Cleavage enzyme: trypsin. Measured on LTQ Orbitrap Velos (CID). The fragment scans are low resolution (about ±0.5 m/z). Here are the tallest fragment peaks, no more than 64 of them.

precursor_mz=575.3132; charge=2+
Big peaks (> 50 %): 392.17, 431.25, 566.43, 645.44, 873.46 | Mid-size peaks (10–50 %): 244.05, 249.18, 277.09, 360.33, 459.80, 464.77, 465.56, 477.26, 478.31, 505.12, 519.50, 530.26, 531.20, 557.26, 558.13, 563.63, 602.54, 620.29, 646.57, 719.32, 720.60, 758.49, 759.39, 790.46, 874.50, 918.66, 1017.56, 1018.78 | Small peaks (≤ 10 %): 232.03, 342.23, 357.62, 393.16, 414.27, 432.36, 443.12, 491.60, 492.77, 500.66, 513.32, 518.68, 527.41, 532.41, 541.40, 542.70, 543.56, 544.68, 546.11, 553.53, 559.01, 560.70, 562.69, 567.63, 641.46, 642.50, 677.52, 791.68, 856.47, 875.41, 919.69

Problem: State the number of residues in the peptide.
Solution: Length: 10 residues.

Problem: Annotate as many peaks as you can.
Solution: 232.03 is y2, 249.18 is a2, 277.09 is b2, 342.23 is y3-H2O, 360.33 is y3, 392.17 is b3, 393.16 is b3 13C, 414.27 is y4-NH3, 431.25 is y4, 432.36 is y4 13C, 459.80 is b8^2, 477.26 is a4, 505.12 is b4, 513.32 is y5-NH3, 518.68 is y9^2, 530.26 is y5, 531.20 is y5 13C, 566.43 is parent-H2O^2, 620.29 is b5, 645.44 is y6, 646.57 is y6 13C, 719.32 is b6, 758.49 is y7, 759.39 is y7 13C, 790.46 is b7, 856.47 is y8-NH3, 873.46 is y8, 874.50 is y8 13C, 918.66 is b8, 919.69 is b8 13C, 1017.56 is b9

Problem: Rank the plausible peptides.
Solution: LYDIDVAKVN [firm, 99%]

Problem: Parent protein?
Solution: Large ribosomal subunit protein uL23 (RPL23A, P62750), residues 116 to 125.

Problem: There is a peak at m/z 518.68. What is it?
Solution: The peak at m/z 518.68 is the ion y9^2, which here means the last 9 residues (YDIDVAKVN), charge 2+.